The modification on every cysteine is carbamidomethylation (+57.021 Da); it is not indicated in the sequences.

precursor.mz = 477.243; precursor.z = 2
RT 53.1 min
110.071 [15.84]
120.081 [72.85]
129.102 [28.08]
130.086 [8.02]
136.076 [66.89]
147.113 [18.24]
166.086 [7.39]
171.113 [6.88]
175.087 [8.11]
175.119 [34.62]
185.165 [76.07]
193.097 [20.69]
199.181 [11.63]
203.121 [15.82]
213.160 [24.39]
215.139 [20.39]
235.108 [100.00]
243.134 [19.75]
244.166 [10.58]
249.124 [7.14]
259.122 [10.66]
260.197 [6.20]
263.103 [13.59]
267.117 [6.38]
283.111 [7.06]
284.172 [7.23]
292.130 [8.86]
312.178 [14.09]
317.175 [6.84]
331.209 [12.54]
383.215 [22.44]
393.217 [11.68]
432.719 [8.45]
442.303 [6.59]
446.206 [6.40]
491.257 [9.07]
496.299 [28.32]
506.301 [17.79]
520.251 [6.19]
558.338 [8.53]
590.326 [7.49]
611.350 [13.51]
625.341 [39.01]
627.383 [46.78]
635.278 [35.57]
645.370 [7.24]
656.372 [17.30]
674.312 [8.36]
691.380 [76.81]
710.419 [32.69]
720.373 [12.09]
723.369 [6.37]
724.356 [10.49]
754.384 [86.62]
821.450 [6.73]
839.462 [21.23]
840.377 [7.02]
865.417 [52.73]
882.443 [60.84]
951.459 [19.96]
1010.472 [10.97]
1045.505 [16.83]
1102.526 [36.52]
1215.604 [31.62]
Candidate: DFGQIM(ox)VK [confident]
Formula: C42H68N10O13S | Explained intensity: 29% | Backbone bonds with an ion: 4 of 7 | Precursor neutral mass: 952.471 Da
Interpreted peaks:
y1 147.113
y3 393.217
y4 506.301
y6 691.380
b2 263.103
y1-H2O 129.102
y1-NH3 130.086
y4-CH4SO 442.303
y6-CH4SO 627.383
a2 235.108
a3 292.130
internal GQIM(ox) 446.206
Imm-F 120.081
Probably mixed in: VILGYQEELAHR/3 at m/z 476.59, with y1 175.119, b2 213.160, y2 312.178, y3 383.215, y4 496.299, y5 625.341, y6 754.384, y7 882.443, y8 1045.505, y9 1102.526, y10 1215.604

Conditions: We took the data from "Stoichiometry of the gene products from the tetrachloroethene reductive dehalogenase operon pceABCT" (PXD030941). The peptides result from digestion with trypsin. Instrument: Orbitrap Exploris 480.